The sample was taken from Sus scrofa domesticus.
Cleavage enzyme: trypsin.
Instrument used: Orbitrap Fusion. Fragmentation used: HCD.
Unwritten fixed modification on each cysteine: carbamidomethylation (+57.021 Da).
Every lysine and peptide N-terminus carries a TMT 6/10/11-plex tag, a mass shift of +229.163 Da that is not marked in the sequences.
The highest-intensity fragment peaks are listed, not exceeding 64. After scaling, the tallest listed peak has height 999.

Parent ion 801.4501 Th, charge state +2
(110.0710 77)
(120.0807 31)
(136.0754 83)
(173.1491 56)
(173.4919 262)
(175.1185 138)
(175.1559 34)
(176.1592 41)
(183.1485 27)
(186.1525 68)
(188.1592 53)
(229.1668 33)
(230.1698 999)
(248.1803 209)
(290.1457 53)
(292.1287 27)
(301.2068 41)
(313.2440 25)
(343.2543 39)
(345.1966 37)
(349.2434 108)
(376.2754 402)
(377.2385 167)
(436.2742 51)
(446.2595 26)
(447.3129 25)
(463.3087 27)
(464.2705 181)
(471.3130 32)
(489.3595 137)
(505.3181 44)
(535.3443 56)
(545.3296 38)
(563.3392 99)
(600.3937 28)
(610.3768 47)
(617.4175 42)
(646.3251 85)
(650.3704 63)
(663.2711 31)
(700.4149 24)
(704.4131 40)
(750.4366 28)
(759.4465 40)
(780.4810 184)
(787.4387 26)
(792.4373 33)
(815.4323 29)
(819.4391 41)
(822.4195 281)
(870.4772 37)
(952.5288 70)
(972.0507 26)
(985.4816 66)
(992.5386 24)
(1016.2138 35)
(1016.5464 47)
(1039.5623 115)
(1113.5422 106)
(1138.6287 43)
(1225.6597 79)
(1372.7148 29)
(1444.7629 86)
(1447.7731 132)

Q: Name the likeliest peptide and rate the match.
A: FSVSGDYQLK
Estimated confidence: confident

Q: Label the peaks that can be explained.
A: 120.0807 -> immonium F; 136.0754 -> immonium Y; 230.1698 -> whole tag; 292.1287 -> internal YQ; 349.2434 -> a(1); 376.2754 -> y(1); 377.2385 -> b(1); 436.2742 -> a(2); 446.2595 -> b(2)-18; 464.2705 -> b(2); 489.3595 -> y(2); 535.3443 -> a(3); 545.3296 -> b(3)-18; 563.3392 -> b(3); 600.3937 -> y(3)-17; 617.4175 -> y(3); 650.3704 -> b(4); 780.4810 -> y(4); 792.4373 -> prec-18^2+; 822.4195 -> b(6); 952.5288 -> y(6); 985.4816 -> b(7); 1039.5623 -> y(7); 1113.5422 -> b(8); 1138.6287 -> y(8); 1225.6597 -> y(9)